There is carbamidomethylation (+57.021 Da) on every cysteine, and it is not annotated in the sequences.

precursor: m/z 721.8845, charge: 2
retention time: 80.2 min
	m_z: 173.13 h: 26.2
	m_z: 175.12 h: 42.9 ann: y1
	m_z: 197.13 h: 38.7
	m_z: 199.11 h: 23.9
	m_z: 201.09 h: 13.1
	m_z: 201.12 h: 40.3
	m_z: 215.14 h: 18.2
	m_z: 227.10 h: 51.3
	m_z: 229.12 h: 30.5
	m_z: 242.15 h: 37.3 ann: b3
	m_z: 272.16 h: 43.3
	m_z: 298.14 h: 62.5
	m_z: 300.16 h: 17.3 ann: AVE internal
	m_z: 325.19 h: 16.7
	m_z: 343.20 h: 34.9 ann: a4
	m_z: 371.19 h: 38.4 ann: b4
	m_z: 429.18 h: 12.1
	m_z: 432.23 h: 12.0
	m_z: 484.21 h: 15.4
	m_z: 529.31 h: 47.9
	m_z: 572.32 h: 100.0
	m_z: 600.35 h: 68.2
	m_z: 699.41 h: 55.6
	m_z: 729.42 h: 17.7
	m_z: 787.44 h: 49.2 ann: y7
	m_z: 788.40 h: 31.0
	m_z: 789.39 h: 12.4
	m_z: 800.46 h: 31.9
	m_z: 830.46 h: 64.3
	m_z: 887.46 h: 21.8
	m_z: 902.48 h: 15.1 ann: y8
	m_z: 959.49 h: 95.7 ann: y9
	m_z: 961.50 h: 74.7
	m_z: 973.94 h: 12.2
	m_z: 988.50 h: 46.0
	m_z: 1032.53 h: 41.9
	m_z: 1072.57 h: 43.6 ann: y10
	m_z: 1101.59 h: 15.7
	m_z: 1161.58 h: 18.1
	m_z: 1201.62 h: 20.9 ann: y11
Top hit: AAVEIGDSGLNLQR
Conf.: 90%
Alternative assignments: -
Elemental formula: C60H103N19O22
Calculated monoisotopic mass: 1441.7525 Da
Mass error: +1.3 ppm
Explained intensity: 27%
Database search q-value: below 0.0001
Source protein: Aminomethyl transferase family protein (SPO1246, Q5LU13)
Species: Ruegeria pomeroyi
Neutral mass: 1441.754 Da
Further peaks fit a co-eluting peptide: DAPEAMMVAPVTGR/2 at m/z 722.85, with 529.31 -> y5, 600.35 -> y6, 699.41 -> y7, 830.46 -> y8, 961.50 -> y9, 1032.53 -> y10, 1161.58 -> y11

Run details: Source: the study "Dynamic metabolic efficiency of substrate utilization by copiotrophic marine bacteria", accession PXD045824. The study covers Alteromonas macleodii and Ruegeria pomeroyi DSS-3. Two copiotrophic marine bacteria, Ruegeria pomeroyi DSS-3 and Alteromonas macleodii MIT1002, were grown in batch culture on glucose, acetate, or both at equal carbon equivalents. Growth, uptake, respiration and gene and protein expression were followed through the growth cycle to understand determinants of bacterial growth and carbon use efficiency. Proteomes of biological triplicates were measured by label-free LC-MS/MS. Experimental condition: strain: DSS-3; material: cells; medium: glucose + acetate. The peptides come from proteins digested with trypsin. Note that the instrument was Orbitrap Fusion.